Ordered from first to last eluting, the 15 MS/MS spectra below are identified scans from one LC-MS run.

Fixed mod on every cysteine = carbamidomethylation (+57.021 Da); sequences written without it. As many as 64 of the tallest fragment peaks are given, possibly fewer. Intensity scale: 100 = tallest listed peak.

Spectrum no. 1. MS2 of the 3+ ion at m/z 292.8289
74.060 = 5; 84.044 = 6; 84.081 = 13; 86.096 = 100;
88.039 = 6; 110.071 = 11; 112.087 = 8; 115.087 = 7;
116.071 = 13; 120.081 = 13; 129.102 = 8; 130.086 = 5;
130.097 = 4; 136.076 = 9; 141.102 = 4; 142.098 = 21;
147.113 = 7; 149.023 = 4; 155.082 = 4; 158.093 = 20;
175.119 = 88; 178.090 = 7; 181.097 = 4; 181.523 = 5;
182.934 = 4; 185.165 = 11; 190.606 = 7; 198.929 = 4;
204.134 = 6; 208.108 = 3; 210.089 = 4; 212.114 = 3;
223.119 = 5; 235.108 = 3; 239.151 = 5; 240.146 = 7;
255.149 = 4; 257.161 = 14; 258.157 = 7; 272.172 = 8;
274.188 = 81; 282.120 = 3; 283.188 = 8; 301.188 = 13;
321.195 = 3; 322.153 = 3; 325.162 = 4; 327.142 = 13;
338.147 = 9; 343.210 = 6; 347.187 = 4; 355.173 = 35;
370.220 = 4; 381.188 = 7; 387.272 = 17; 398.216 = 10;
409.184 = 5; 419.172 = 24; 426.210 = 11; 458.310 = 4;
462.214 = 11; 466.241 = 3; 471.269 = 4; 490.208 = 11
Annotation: y1 +R = 175.119 | y2 +V = 274.188 | y3 +L = 387.272 | y4 +A = 458.310 | b3 +M(+15.99)RD = 419.172 | b3++ = 210.089 | b4 +A = 490.208 | y1-NH3 = 158.093 | y2-NH3 = 257.161 | b2-CH4SO = 240.146 | b3-CH4SO = 355.173 | b4-CH4SO = 426.210 | a4 = 462.214 | immonium L/I = 86.096 | immonium D = 88.039 | immonium R-NH3 = 112.087
Putative IDs: {"M(+15.99)RDALVR": "99%"}
Mass error: +0.2 ppm; Bonds covered: 4 of 6; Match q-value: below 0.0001

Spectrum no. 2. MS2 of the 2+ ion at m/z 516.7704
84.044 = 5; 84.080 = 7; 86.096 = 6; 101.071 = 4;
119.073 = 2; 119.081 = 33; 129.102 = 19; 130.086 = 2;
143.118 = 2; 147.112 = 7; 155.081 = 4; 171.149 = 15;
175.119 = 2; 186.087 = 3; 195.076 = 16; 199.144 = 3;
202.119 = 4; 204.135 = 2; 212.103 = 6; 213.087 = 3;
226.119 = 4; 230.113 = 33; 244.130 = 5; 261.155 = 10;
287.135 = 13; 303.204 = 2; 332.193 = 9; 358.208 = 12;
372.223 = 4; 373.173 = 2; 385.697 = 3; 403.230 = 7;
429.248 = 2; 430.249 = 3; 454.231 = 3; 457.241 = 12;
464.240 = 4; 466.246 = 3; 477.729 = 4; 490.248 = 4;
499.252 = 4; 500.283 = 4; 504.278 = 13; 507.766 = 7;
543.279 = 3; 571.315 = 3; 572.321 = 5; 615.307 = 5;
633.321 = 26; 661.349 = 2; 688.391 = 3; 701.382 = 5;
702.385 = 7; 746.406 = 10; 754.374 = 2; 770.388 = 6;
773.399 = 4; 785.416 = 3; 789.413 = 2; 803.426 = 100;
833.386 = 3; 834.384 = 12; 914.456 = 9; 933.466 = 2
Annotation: y1 +K = 147.112 | y2 +N = 261.155 | y3 +A = 332.193 | y4 +A = 403.230 | y5 +T = 504.278 | y6 +E = 633.321 | y7 +I = 746.406 | y8 +G = 803.426 | y9++ +Q = 466.246 | b2 +TQ = 230.113 | b3 +G = 287.135 | y1-H2O = 129.102 | y1-NH3 = 130.086 | y2-NH3 = 244.130 | y6-H2O = 615.307 | y8-H2O = 785.416 | y9-NH3 = 914.456 | y9-H2O++ = 457.241 | b2-H2O = 212.103 | b2-NH3 = 213.087 | b8-H2O = 754.374 | a2 = 202.119 | prec-H2O++ = 507.766 | internal QG = 186.087 | internal ETAA = 373.173 | immonium E-H2O = 84.044 | immonium K-NH3 = 84.080 | immonium L/I = 86.096 | immonium Q = 101.071
Putative IDs: {"TQGIETAANK": "99%"}
Mass error: +1.5 ppm; Bonds covered: 9 of 9; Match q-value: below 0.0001
Probable second peptide in the scan: VVDM(+15.99)AAAPGGK, charge 2, m/z 516.26; its peaks: b2 = 199.144 | y2 = 204.135 | y4 = 358.208 | y5 = 429.248 | y6 = 500.283 | y9 = 833.386

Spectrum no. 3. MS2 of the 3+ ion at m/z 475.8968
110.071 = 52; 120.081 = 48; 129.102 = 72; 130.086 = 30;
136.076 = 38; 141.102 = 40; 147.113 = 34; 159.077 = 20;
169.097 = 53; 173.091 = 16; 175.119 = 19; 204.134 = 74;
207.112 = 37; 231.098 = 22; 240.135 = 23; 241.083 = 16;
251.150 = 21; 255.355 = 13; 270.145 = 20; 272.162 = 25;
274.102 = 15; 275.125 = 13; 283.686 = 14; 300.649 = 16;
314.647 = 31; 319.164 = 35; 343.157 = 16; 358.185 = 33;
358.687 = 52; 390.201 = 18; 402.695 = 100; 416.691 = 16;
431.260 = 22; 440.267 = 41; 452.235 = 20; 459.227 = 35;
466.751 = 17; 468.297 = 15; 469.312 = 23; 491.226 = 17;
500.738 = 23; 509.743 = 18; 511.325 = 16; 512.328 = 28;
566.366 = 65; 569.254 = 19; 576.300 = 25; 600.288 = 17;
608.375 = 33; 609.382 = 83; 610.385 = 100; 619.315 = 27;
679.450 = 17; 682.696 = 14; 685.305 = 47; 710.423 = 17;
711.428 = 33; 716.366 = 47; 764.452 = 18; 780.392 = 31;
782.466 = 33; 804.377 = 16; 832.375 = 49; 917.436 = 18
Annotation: y1 +K = 147.113 | y2 +G = 204.134 | y3 +D = 319.164 | y4 +A = 390.201 | y6 +VS = 576.300 | y8 +GF = 780.392 | y9 +H = 917.436 | y9++ = 459.227 | y1-H2O = 129.102 | y1-NH3 = 130.086 | b2-H2O = 241.083 | b4-H2O = 491.226 | b5-H2O++ = 314.647 | b6-H2O = 685.305 | b6-H2O++ = 343.157 | b7-H2O = 832.375 | b7-H2O++ = 416.691 | b9-H2O++ = 509.743 | a2 = 231.098 | internal SAD = 274.102 | immonium H = 110.071 | immonium F = 120.081
Putative IDs: {"EELHHGFVSADGK": "99%"}
Mass error: +0.1 ppm; Bonds covered: 7 of 12; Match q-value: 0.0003

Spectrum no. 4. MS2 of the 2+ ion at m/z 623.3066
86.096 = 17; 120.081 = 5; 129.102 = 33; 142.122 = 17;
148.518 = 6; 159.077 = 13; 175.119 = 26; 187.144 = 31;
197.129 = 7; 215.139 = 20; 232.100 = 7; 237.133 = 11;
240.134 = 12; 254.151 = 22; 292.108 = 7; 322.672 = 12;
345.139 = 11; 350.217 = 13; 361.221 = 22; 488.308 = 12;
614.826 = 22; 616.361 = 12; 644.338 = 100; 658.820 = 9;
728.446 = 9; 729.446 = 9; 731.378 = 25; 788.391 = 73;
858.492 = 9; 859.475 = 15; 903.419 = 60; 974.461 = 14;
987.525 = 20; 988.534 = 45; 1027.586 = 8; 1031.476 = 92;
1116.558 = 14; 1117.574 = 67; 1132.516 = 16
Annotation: y1 +R = 175.119 | y3 +VS = 361.221 | y6 +PAD = 644.338 | y6++ = 322.672 | y7 +S = 731.378 | y8 +G = 788.391 | y9 +D = 903.419 | y10 +A = 974.461 | y11 +G = 1031.476 | y12 +T = 1132.516 | b2 +LT = 215.139 | b2-H2O = 197.129 | b3-H2O = 254.151 | a2 = 187.144 | internal TG = 159.077 | internal TGAD = 345.139 | immonium L/I = 86.096
Putative IDs: {"LTGADGSPADVSR": "99%"}
Mass error: -0.8 ppm; Bonds covered: 9 of 12; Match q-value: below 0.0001

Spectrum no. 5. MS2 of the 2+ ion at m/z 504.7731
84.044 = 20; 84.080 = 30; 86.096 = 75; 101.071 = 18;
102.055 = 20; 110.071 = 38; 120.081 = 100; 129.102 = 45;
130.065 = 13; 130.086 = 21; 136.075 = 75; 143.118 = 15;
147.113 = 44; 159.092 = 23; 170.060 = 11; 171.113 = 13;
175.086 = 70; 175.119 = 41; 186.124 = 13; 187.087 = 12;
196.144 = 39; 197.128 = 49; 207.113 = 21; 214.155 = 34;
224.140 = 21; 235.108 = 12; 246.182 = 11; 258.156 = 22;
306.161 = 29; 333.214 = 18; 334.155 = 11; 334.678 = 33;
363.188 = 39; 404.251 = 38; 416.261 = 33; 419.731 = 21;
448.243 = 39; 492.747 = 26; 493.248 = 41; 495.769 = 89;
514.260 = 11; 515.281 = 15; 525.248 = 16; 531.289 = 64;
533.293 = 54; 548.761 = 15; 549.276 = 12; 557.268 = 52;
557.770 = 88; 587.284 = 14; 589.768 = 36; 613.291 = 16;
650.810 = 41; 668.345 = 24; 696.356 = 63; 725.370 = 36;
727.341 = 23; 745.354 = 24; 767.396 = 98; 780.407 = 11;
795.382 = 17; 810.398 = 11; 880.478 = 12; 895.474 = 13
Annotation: y1 +K = 147.113 | y2 +V = 246.182 | y3 +S = 333.214 | y4 +A = 404.251 | y5 +E = 533.293 | y6 +Y = 696.356 | y7 +A = 767.396 | y8 +L = 880.478 | y1-H2O = 129.102 | y1-NH3 = 130.086 | y5-H2O = 515.281 | b2-H2O = 224.140 | b5-H2O = 587.284 | b7-H2O = 745.354 | a1 = 101.071 | a2 = 214.155 | prec-H2O++ = 495.769 | immonium E-H2O = 84.044 | immonium K-NH3 = 84.080 | immonium L/I = 86.096 | immonium E = 102.055 | immonium Y = 136.075
Putative IDs: {"QLAYEASVK": "99%"}
Mass error: +2.9 ppm; Bonds covered: 8 of 8; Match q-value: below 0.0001

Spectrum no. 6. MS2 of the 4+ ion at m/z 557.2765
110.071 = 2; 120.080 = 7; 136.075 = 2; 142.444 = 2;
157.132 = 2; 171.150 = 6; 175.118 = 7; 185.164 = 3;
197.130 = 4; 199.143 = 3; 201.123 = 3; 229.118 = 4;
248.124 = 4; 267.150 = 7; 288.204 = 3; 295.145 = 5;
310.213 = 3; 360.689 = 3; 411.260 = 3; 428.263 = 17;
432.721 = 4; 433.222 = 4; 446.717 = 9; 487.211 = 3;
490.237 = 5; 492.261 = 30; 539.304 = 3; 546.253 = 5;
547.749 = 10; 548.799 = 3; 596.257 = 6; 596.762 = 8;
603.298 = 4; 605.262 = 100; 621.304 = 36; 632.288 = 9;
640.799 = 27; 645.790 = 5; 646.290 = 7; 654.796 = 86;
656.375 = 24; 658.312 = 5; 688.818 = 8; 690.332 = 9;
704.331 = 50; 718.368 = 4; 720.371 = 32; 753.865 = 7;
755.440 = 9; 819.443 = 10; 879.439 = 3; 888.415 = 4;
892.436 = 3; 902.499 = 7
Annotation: y1 +R = 175.118 | y2 +L = 288.204 | y4 +GM(+15.99) = 492.261 | y5 +E = 621.304 | y6 +V = 720.371 | y6++ = 360.689 | y7 +V = 819.443 | b6 = 658.312 | b8 +PH = 892.436 | b8++ = 446.717 | b9++ +S = 490.237 | b10++ +D = 547.749 | b11++ +D = 605.262 | b12++ +V = 654.796 | b13++ +V = 704.331 | b14++ +V = 753.865 | y4-CH4SO = 428.263 | y5-H2O = 603.298 | y6-CH4SO = 656.375 | y7-CH4SO = 755.440 | b11-H2O++ = 596.257 | b12-H2O++ = 645.790 | internal VV-CO = 171.150 | internal VV = 199.143 | internal VE-CO = 201.123 | internal VE = 229.118 | immonium H = 110.071 | b11-H2O++ isotope = 596.762 | b12-H2O++ isotope = 646.290
Putative IDs: {"RPTSESPHSDDVVVVEGM(+15.99)LR": "99%"}
Mass error: +1.0 ppm; Bonds covered: 12 of 19; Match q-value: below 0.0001

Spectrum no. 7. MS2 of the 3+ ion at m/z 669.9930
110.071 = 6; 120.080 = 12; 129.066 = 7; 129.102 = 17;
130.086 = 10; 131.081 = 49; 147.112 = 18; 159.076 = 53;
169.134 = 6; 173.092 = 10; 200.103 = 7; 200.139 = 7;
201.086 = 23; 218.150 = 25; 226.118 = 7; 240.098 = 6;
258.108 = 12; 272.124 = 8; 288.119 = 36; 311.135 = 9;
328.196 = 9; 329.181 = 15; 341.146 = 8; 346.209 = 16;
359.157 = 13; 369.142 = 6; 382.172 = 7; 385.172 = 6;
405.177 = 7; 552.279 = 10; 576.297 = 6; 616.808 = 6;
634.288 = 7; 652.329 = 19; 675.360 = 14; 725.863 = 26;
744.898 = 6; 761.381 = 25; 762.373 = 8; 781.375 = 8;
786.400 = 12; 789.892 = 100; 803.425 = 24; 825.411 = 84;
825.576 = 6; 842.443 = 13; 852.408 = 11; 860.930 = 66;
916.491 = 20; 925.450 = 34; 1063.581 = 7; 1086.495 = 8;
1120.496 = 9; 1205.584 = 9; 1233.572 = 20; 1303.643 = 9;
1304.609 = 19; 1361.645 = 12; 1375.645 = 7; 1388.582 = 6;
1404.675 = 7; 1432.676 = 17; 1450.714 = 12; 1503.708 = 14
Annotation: y1 +K = 147.112 | y2 +A = 218.150 | y3 +Q = 346.209 | y10++ = 616.808 | y11 +A = 1303.643 | y11++ = 652.329 | y12 +F = 1450.714 | y12++ = 725.863 | y13++ +A = 761.381 | y14++ +G = 789.892 | y15++ +A = 825.411 | y16++ +A = 860.930 | y17++ +E = 925.450 | b2 +SA = 159.076 | b3 +E = 288.119 | b4 +A = 359.157 | y1-H2O = 129.102 | y1-NH3 = 130.086 | y2-H2O = 200.139 | y3-H2O = 328.196 | y3-NH3 = 329.181 | y14-NH3++ = 781.375 | y16-NH3++ = 852.408 | b4-H2O = 341.146 | a2 = 131.081 | internal AG = 129.066 | internal AE-CO = 173.092 | internal QA = 200.103 | internal AE = 201.086 | internal AEA = 272.124 | immonium F = 120.080
Putative IDs: {"SAEAAGAFAEEREETLQAK": "99%"}
Mass error: +1.3 ppm; Bonds covered: 11 of 18; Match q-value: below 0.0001

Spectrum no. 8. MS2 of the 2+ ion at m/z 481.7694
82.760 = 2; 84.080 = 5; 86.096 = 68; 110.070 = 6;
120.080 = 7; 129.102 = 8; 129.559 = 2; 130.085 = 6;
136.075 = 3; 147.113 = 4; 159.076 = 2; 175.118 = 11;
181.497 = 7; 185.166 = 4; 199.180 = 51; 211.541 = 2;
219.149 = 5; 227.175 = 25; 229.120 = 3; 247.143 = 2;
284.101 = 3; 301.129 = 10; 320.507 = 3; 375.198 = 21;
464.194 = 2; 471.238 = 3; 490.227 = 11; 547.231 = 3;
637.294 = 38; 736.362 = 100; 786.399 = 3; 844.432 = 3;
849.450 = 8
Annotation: y1 +R = 175.118 | y3 +AE = 375.198 | y4 +D = 490.227 | y5 +F = 637.294 | y6 +V = 736.362 | y7 +I = 849.450 | b2 +LI = 227.175 | a2 = 199.180 | internal VF-CO = 219.149 | internal VF = 247.143 | immonium L/I = 86.096 | immonium F = 120.080
Putative IDs: {"LIVFDAER": "99%"}
Mass error: +1.0 ppm; Bonds covered: 6 of 7; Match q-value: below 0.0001

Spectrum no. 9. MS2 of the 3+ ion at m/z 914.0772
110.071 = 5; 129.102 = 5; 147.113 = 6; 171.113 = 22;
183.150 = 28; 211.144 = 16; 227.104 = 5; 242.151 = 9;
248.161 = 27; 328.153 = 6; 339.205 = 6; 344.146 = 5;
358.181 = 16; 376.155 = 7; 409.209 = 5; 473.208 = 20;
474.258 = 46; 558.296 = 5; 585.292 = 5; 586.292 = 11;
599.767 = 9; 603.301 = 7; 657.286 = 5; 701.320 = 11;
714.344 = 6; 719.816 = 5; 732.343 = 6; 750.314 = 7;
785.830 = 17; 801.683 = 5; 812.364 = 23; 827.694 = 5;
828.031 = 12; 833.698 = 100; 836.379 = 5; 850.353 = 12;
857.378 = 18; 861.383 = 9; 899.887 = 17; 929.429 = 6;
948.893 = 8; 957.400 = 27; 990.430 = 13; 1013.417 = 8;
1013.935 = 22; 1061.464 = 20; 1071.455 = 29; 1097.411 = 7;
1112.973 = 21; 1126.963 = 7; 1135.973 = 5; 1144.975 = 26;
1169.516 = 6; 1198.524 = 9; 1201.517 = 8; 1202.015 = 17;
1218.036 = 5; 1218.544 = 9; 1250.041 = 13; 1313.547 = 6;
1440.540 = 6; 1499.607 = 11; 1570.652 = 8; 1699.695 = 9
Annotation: y1 +K = 147.113 | y2 +T = 248.161 | y4 +PE = 474.258 | y5 +E = 603.301 | y6 +E = 732.343 | y7 +E = 861.383 | y8 +E = 990.430 | y9 +A = 1061.464 | y10 +H = 1198.524 | y10++ = 599.767 | y11 +D = 1313.547 | y11++ = 657.286 | y13 +GE = 1499.607 | y13++ = 750.314 | y14 +A = 1570.652 | y14++ = 785.830 | y15 +E = 1699.695 | y15++ = 850.353 | y16++ +V = 899.887 | y17++ +D = 957.400 | y18++ +I = 1013.935 | y19++ +D = 1071.455 | y20++ +M(+15.99) = 1144.975 | y21++ +L = 1201.517 | y22++ +P = 1250.041 | y22+++ = 833.698 | y23+++ +A = 857.378 | b2 +IG = 171.113 | b3 +A = 242.151 | b4 +P = 339.205 | b7 +LM(+15.99)D = 714.344 | y1-H2O = 129.102 | y5-H2O = 585.292 | y17-NH3++ = 948.893 | y20-CH4SO++ = 1112.973 | y20-H2O++ = 1135.973 | y21-CH4SO++ = 1169.516 | y22-CH4SO++ = 1218.036 | internal PL-CO = 183.150 | internal PL = 211.144 | internal EP = 227.104 | internal PET = 328.153 | internal DID = 344.146 | internal PLM(+15.99) = 358.181 | internal LM(+15.99)D = 376.155 | internal PLM(+15.99)D = 473.208 | internal PLM(+15.99)DI = 586.292 | internal PLM(+15.99)DID = 701.320 | immonium H = 110.071 | y21++ isotope = 1202.015 | y22-CH4SO++ isotope = 1218.544
Putative IDs: {"IGAPLM(+15.99)DIDVEAGEDHAEEEEPETK": "99%"}
Mass error: +1.0 ppm; Bonds covered: 21 of 24; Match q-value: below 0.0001

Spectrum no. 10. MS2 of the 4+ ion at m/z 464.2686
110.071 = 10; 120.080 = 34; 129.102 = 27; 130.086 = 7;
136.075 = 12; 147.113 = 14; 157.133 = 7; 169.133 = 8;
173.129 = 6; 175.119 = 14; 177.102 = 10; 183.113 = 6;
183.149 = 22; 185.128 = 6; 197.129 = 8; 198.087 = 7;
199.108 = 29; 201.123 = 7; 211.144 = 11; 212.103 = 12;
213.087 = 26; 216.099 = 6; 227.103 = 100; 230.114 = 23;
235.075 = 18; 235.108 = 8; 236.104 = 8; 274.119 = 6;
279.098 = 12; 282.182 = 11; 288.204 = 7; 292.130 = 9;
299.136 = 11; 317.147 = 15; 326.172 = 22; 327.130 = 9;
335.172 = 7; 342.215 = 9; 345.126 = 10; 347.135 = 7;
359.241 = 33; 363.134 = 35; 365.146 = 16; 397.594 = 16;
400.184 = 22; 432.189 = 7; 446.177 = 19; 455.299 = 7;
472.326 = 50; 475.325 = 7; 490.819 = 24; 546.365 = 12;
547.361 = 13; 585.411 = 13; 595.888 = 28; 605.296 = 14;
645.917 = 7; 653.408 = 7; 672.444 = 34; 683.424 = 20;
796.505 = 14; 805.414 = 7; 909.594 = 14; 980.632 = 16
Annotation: y1 +K = 147.113 | y4 +SLK = 475.325 | y5 +A = 546.365 | y6 +H = 683.424 | y6++ = 342.215 | y7 +L = 796.505 | y8 +L = 909.594 | y8++ = 455.299 | y9 +A = 980.632 | y9++ = 490.819 | y10++ +L = 547.361 | y11++ +P = 595.888 | y11+++ = 397.594 | y12++ +D = 653.408 | b3 +ASG = 216.099 | y1-H2O = 129.102 | y1-NH3 = 130.086 | b3-H2O = 198.087 | b5-H2O = 432.189 | internal SGF-H2O = 274.119 | internal PLA = 282.182 | internal SGF = 292.130 | internal DPL = 326.172 | immonium H = 110.071 | immonium F = 120.080
Putative IDs: {"ASGFSVDPLALLHASLKK": "99%"}
Mass error: +2.3 ppm; Bonds covered: 11 of 17; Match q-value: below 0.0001

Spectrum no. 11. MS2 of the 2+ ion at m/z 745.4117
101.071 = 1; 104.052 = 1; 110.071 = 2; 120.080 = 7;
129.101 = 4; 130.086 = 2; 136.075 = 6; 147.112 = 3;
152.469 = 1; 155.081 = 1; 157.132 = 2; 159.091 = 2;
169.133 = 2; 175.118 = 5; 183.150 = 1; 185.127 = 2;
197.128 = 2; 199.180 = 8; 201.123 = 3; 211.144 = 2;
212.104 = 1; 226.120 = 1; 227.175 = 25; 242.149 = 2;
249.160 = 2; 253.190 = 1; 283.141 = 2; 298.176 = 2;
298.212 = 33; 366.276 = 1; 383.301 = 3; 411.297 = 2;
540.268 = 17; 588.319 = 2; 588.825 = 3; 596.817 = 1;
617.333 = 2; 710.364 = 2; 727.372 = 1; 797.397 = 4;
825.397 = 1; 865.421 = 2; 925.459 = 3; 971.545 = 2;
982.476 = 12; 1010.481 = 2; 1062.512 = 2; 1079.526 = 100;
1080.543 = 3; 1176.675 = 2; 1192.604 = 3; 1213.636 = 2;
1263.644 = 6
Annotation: y1 +R = 175.118 | y5 = 710.364 | y6 +S = 797.397 | y8 +GA = 925.459 | y9 +G = 982.476 | y10 +P = 1079.526 | y10++ = 540.268 | y11 +L = 1192.604 | y11++ = 596.817 | y12 +A = 1263.644 | b2 +LL = 227.175 | b3 +A = 298.212 | b4 +L = 411.297 | y10-NH3 = 1062.512 | a2 = 199.180 | a4 = 383.301 | internal PG = 155.081 | internal LA-CO = 157.132 | internal LP-CO = 183.150 | internal LA = 185.127 | internal LP = 211.144 | internal PGG = 212.104 | internal PGGA = 283.141 | immonium F = 120.080 | immonium W = 159.091
Putative IDs: {"LLALPGGASTFWTR": "99%"}
Mass error: -0.0 ppm; Bonds covered: 8 of 13; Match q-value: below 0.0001

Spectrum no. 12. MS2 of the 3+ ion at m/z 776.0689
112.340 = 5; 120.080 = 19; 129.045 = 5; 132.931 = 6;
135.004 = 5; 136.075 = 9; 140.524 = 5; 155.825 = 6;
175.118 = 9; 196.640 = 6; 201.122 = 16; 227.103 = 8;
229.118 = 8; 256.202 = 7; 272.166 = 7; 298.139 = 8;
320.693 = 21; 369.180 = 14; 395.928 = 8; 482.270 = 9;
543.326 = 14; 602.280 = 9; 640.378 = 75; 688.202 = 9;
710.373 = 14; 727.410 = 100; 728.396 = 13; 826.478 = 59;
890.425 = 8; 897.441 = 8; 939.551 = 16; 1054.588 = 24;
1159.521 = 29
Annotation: y1 +R = 175.118 | y5 = 543.326 | y5++ = 272.166 | y6 +P = 640.378 | y6++ = 320.693 | y7 +S = 727.410 | y8 +V = 826.478 | y10 +DI = 1054.588 | b2 +EV = 229.118 | b7 = 710.373 | a2 = 201.122 | internal PE = 227.103 | internal PEA = 298.139 | internal PEAA = 369.180 | immonium F = 120.080
Putative IDs: {"EVPEAAITEQGFDIVSPPGTLR": "90%"}
Mass error: -0.2 ppm; Bonds covered: 8 of 21; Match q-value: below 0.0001

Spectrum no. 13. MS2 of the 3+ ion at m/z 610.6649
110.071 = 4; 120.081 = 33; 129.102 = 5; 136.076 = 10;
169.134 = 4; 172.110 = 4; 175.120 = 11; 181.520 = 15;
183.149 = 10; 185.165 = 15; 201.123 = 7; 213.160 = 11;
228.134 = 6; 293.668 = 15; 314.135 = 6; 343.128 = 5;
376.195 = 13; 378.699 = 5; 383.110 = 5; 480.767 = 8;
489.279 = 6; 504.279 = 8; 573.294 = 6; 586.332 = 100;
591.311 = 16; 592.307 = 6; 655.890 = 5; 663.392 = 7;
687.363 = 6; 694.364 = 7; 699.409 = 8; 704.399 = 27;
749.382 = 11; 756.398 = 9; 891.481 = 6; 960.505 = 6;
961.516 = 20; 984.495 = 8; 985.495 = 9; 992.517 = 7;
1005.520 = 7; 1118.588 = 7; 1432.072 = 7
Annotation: y1 +R = 175.120 | y4 +SGG = 376.195 | y5 +L = 489.279 | y6 +P = 586.332 | y6++ = 293.668 | y7 +L = 699.409 | y9 +DF = 961.516 | b2 +VQ = 228.134 | b8 = 756.398 | b10 +ID = 984.495 | internal LS = 201.123 | immonium F = 120.081 | b10 isotope = 985.495
Putative IDs: {"VQGEALSAIDFLPLSGGR": "99%"}
Mass error: +2.5 ppm; Bonds covered: 9 of 17; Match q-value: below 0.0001

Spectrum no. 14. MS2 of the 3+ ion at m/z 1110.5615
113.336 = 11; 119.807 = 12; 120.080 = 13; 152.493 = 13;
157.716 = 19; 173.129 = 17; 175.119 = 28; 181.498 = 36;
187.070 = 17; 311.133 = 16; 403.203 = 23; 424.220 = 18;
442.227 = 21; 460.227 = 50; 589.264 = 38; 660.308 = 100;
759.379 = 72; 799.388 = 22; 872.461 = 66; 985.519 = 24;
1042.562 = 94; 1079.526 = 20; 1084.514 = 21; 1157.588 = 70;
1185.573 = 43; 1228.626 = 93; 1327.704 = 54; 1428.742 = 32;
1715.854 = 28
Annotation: y1 +R = 175.119 | y4 +GGN = 403.203 | y5 +G = 460.227 | y6 +E = 589.264 | y7 +A = 660.308 | y8 +V = 759.379 | y9 +L = 872.461 | y11 +GL = 1042.562 | y12 +D = 1157.588 | y13 +A = 1228.626 | y14 +V = 1327.704 | y15 +T = 1428.742 | y18 +GET = 1715.854 | b5-H2O = 442.227 | a2 = 173.129 | internal GE = 187.070
Putative IDs: {"SLSTAVASPTAGCLGAAVGETTVADGLLVAEGGGNR": "90%"}
Mass error: +1.7 ppm; Bonds covered: 13 of 35; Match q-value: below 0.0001

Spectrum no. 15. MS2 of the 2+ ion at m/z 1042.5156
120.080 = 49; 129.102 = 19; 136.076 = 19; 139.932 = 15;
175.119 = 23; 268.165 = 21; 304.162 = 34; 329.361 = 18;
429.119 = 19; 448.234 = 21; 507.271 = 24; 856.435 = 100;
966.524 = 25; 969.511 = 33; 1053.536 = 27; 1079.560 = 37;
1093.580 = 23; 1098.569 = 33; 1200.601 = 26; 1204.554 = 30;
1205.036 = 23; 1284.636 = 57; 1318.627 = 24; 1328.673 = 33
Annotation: y1 +R = 175.119 | y3 +WS = 448.234 | y7 = 856.435 | y8 +L = 969.511 | y9 +E = 1098.569 | y10 +W = 1284.636
Putative IDs: {"AWVTQDVWELPPVDWSR": "90%"}
Mass error: +0.2 ppm; Bonds covered: 6 of 16; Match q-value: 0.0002

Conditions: This one is from Toxoplasma gondii ME49. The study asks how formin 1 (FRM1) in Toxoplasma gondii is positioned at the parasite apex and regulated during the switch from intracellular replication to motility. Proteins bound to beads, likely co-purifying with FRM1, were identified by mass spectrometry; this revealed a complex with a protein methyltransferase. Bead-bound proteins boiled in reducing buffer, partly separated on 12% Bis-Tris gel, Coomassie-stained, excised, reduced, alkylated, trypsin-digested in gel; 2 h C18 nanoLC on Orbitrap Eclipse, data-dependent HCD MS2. Sample conditions: strain: ME49; extract: in-gel tryptic digest. The protein sample was treated with trypsin for digestion. The instrument used was Orbitrap Eclipse.